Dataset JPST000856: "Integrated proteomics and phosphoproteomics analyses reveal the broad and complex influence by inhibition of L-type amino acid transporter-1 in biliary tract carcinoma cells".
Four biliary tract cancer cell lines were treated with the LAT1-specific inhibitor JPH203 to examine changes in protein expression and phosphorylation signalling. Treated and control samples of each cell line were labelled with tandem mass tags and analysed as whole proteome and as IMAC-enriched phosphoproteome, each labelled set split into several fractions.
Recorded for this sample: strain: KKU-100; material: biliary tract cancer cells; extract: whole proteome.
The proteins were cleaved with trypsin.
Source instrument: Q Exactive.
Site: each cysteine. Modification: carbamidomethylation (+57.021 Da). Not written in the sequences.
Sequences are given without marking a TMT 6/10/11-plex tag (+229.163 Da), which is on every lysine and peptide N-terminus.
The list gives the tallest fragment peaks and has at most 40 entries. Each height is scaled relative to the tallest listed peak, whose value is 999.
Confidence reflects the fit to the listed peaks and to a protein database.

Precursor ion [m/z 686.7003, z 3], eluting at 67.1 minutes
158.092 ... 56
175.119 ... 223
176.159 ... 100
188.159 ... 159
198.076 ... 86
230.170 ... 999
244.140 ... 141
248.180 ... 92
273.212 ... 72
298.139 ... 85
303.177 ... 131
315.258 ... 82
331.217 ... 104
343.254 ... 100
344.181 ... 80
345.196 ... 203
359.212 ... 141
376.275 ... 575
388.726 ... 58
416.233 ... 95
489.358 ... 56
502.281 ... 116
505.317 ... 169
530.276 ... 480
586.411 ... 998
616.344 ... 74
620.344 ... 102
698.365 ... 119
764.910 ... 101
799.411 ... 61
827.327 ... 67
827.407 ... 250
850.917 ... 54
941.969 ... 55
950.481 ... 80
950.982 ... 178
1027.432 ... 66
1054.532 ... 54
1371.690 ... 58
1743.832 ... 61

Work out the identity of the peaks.
376.28 [y(1)], 505.32 [y(2)], 620.34 [y(3)], 388.73 [y(4)^2], 616.34 [y(8)^2], 764.91 [y(11)^2], 359.21 [b(1)], 416.23 [b(2)], 530.28 [b(3)], 698.37 [b(5)], 827.41 [b(6)], 1054.53 [b(8)], 331.22 [a(1)], 502.28 [a(3)], 799.41 [a(6)], 298.14 [internal PAE], 230.17 [cleaved tag]

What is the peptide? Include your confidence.
EGNPAEINVERDEK
Estimated probability: 0.99

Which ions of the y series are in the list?
y1, y2, y3, y4, y8 and y11.